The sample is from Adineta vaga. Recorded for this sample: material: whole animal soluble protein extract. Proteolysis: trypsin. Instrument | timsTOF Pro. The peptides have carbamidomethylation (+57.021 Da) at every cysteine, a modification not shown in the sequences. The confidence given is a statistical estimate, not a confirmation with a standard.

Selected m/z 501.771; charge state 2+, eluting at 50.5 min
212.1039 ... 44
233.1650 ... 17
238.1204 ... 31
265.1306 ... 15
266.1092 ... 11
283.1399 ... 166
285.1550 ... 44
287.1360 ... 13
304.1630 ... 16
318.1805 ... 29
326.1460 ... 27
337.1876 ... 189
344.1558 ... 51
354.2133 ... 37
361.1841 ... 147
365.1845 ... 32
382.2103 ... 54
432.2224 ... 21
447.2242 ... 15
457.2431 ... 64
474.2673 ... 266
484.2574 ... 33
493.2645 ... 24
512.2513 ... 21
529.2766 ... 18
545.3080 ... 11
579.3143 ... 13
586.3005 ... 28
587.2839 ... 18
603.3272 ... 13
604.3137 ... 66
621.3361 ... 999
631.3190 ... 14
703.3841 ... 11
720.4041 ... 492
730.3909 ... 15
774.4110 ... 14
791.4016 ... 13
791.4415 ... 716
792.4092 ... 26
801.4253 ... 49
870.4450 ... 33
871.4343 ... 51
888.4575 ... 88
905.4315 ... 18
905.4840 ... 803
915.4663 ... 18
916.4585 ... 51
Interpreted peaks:
212.1039 b2
265.1306 b3-18
283.1399 b3
285.1550 int. NAV
287.1360 y2-17
304.1630 y2
318.1805 int. AVF
344.1558 y3-17
354.2133 a4
361.1841 y3
365.1845 b4-17
382.2103 b4
432.2224 int. NAVF
447.2242 int. FLGE
457.2431 y4-17
474.2673 y4
512.2513 b5-17
529.2766 b5
603.3272 y5-18
604.3137 y5-17
621.3361 y5
703.3841 y6-17
720.4041 y6
774.4110 y7-17
791.4415 y7
888.4575 y8-17
905.4840 y8
Proposed sequence: PNAVFLGER [99%]
Mods: none
Elemental formula: C45H71N13O13
Intensity explained: 86%
Bonds covered: 7 of 8
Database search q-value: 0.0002
Termini: one end was not made by the enzyme
Order taken from the database: E8-R9